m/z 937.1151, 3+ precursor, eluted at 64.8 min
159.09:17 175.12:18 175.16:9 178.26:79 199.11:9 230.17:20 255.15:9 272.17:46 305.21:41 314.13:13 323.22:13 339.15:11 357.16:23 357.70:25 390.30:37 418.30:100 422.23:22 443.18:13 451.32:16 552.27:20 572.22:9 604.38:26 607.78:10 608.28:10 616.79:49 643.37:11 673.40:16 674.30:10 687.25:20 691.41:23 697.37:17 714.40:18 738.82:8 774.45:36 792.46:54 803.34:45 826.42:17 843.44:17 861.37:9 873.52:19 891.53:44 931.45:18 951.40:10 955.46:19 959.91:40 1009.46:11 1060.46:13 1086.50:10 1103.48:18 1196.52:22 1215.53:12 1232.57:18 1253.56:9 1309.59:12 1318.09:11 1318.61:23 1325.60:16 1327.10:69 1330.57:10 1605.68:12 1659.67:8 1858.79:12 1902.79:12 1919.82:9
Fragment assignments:
175.12 → y(1) +R
272.17 → y(2) +P
643.37 → y(5) +TNR
714.40 → y(6) +A
357.70 → y(6)^2
843.44 → y(7) +E
422.23 → y(7)^2
552.27 → y(9)^2 +ME
1232.57 → y(10) +E
616.79 → y(10)^2
674.30 → y(11)^2 +D
738.82 → y(12)^2 +E
1605.68 → y(13) +E
803.34 → y(13)^2
959.91 → y(16)^2 +PTD
1103.48 → y(19)^2 +STV
1196.52 → y(20)^2 +W
418.30 → b(1) +(tmtpro)-I
604.38 → b(2) +W
691.41 → b(3) +S
792.46 → b(4) +T
891.53 → b(5) +V
255.15 → y(2)-NH3
697.37 → y(6)-NH3
826.42 → y(7)-NH3
955.46 → y(8)-NH3
1086.50 → y(9)-NH3
1215.53 → y(10)-NH3
607.78 → y(10)-H2O^2
1330.57 → y(11)-NH3
951.40 → y(16)-NH3^2
673.40 → b(3)-H2O
774.45 → b(4)-H2O
873.52 → b(5)-H2O
1309.59 → b(20)-NH3^2
390.30 → a(1)
931.45 → p-NH3^3
199.11 → internal PT
314.13 → internal PTD
443.18 → internal PTDE
572.22 → internal PTDEE
687.25 → internal PTDEED
159.09 → W immonium
305.21 → tag ion
608.28 → y(10)-H2O^2+i
Best candidate: (tmtpro)-IWSTVPTDEEDEMEEATNRPR, probability 99%
Theoretical neutral mass: 2808.3197 Da | Matched intensity: 73% | Cleavages seen: 15 of 20 | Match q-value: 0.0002 | Source protein: Ribosome biogenesis protein WDR12 (Wdr12, Q9JJA4) | Residues: 215-235 | Precursor neutral mass: 2808.323 Da

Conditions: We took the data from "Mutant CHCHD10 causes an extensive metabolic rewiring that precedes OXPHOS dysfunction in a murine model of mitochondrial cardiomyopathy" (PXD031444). Source organism: Mus musculus. Sample conditions: material: heart. Proteins were proteolysed with trypsin. Recorded with HCD fragmentation (instrument: Orbitrap Fusion Lumos).